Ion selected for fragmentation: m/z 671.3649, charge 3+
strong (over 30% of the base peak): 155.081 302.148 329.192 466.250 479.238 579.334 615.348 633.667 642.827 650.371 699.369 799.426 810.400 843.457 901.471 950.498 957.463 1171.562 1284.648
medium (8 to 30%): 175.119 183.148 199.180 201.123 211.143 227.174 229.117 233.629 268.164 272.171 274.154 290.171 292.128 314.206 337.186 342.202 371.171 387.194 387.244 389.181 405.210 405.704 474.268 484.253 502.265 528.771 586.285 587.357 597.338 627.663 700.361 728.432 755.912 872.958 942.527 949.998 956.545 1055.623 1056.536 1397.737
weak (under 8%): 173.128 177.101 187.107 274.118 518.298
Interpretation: IPGFSLLLDVFC[Carbamidomethyl]ALHGPR (near certain, 99%)
Mods: carbamidomethylation on C12; Elemental formula: C94H146N24O23S; Precursor mass error: +0.8 ppm; Share of listed intensity explained: 90%; Backbone bonds with an ion: 17 of 17; Protein match: DGAT1/2-independent enzyme synthesizing storage lipids (TMEM68, Q96MH6); Neutral mass: 2011.073 Da; Stretches of unproven order: none
Ion assignments:
internal PG: 155.081
internal SL-CO: 173.128
y1: 175.119
a2: 183.148
internal LL-CO: 199.180
internal SL: 201.123
b2: 211.143
internal LL: 227.174
internal LD: 229.117
y4(2+): 233.629
b3: 268.164
y2: 272.171
internal GFS-H2O: 274.118
y5(2+): 290.171
internal GFS: 292.128
internal PGF: 302.148
internal SLL: 314.206
y3: 329.192
internal LLD: 342.202
internal PGFS: 389.181
internal GFSL: 405.210
y7(2+): 405.704
y4: 466.250
a5: 474.268
y8(2+): 479.238
b5-H2O: 484.253
b5: 502.265
y9(2+): 528.771
y5: 579.334
y10(2+): 586.285
a6: 587.357
b6-H2O: 597.338
b6: 615.348
y17(3+): 633.667
y11(2+): 642.827
y6: 650.371
y12(2+): 699.369
b7: 728.432
y13(2+): 755.912
y14(2+): 799.426
y7: 810.400
y15(2+): 872.958
y16(2+): 901.471
y17(2+): 949.998
y17(2+) 13C: 950.498
b9: 956.545
y8: 957.463
y9: 1056.536
y10: 1171.562
y11: 1284.648
y12: 1397.737

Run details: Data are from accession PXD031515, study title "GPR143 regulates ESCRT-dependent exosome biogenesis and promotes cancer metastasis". Source organism: Homo sapiens. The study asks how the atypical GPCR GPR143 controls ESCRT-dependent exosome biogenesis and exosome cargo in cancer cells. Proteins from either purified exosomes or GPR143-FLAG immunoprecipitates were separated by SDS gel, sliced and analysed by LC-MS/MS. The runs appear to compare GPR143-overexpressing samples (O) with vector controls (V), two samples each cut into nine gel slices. What were the spectra measured on? Q Exactive.